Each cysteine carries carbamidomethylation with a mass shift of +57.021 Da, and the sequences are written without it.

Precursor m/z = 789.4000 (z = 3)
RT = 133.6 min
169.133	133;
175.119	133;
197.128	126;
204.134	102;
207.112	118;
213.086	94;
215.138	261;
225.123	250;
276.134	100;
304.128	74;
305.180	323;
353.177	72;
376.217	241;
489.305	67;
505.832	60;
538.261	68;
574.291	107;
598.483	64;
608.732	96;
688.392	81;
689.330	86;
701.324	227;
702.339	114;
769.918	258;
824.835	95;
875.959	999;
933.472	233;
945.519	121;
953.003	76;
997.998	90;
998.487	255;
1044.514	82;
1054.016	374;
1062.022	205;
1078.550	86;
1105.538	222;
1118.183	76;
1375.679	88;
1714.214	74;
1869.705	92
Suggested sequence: [Carbamyl]-LSQEDPDYGIRDLFNAIATGK (90%)
Modified residues: carbamylation on the N-terminus
Monoisotopic mass: 2365.1550 Da
Bond coverage: 11 of 20
Order not fixed by the main ion series: P6-D7, G9-A16, G20-K21
Marked peaks: 204.134 is y2, 213.086 is int. DP, 305.180 is y3, 376.217 is y4, 489.305 is y5, 688.392 is y13 2+, 769.918 is y14 2+, 875.959 is y16 2+, 933.472 is y17 2+, 997.998 is y18 2+, 1062.022 is y19 2+, 1105.538 is y20 2+

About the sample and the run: Sample: Homo sapiens. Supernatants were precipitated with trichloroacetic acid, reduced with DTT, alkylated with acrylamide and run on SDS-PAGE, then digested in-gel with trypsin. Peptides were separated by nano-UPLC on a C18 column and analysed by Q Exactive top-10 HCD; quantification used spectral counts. Experimental condition: material: monocyte culture supernatant (secretome); method: SDS-PAGE in-gel digest, nanoLC-MS/MS Q Exactive HCD, label-free. Proteins were proteolysed with trypsin. Note that fragmentation was by HCD.